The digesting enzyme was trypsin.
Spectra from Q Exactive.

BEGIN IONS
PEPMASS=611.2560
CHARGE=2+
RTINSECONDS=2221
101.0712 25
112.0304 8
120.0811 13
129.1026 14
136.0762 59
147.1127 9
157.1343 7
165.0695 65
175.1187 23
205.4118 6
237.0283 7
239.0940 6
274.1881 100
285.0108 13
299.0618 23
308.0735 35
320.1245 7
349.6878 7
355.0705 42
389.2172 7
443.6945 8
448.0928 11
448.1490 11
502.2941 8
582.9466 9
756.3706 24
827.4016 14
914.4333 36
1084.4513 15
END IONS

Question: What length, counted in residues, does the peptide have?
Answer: 10 amino acid residues.

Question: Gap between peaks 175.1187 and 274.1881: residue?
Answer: It works out to 99.0694, which fits valine (V) (residue mass 99.0684).

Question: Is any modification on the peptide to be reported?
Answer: Yes, this peptide carries oxidation on M1 and carbamidomethylation on C2.

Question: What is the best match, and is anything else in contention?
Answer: M(ox)C(cam)SAYGFDVR
Probability correct: 0.99

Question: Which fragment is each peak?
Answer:
175.1187 → y1
274.1881 → y2
389.2172 → y3
756.3706 → y6
827.4016 → y7
914.4333 → y8
308.0735 → b2
320.1245 → internal GFD
120.0811 → Imm-F
136.0762 → Imm-Y

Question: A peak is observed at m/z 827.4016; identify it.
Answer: It is y7 at m/z 827.4016: the last 7 residues (AYGFDVR), charge 1+.

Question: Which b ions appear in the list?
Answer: b2.

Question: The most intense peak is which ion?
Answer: At m/z 274.1881 the ion is y2, which denotes the last 2 residues (VR), charge 1+.

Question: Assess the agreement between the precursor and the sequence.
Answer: Compared with the calculated m/z (611.2550), the error amounts to +1.7 ppm.